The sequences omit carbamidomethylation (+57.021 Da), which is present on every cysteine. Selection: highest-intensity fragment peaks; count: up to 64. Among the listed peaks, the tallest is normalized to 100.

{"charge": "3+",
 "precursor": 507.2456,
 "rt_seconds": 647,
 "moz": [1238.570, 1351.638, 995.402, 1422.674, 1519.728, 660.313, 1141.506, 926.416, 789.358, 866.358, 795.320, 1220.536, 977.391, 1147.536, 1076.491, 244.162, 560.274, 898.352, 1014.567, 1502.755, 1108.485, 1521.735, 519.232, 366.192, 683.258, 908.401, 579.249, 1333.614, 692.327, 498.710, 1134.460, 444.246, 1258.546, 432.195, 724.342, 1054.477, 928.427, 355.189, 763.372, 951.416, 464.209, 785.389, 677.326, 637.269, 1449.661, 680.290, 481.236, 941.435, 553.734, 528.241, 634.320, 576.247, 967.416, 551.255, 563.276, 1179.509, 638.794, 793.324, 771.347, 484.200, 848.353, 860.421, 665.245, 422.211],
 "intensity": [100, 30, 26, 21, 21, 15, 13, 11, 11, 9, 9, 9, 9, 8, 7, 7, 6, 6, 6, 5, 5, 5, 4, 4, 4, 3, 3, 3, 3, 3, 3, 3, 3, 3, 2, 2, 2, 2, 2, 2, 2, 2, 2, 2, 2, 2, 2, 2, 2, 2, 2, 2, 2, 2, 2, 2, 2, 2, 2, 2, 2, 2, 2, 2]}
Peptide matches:
  PALPSQHETDAEPK (99%)
Modified residues: none; Molecular formula: C65H102N18O24; Share of listed intensity explained: 66%; Bond coverage: 12 of 13; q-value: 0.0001; Protein: Large ribosomal subunit protein mL49 (PDIGIT_LOCUS11628, A0A9W4UMP2); Species: Periconia digitata; Observed mass: 1518.715 Da; Order taken from the database: P13-K14
Assignments: [(244.16, "y2"), (444.25, "y4"), (660.31, "y6"), (789.36, "y7"), (926.42, "y8"), (1054.48, "y9"), (1141.51, "y10"), (1238.57, "y11"), (1351.64, "y12"), (1422.67, "y13"), (366.19, "b7 2+"), (860.42, "b8"), (481.24, "b9 2+"), (1076.49, "b10"), (1147.54, "b11"), (638.79, "b12 2+"), (355.19, "y3-H2O"), (771.35, "y7-H2O"), (908.40, "y8-H2O"), (519.23, "y9-NH3 2+"), (1220.54, "y11-H2O"), (1333.61, "y12-H2O"), (1258.55, "b12-H2O"), (1519.73, "parent"), (579.25, "int. PSQHE")]

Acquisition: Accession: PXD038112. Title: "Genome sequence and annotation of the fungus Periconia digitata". Biological source: Periconia digitata. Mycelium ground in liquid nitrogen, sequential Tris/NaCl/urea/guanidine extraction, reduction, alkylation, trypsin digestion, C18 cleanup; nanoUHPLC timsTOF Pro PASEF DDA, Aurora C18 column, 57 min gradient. Sample details: strain: Y3 (CNCM I-4278); material: mycelium. Enzymatic digestion was performed using trypsin. MS instrument: timsTOF Pro.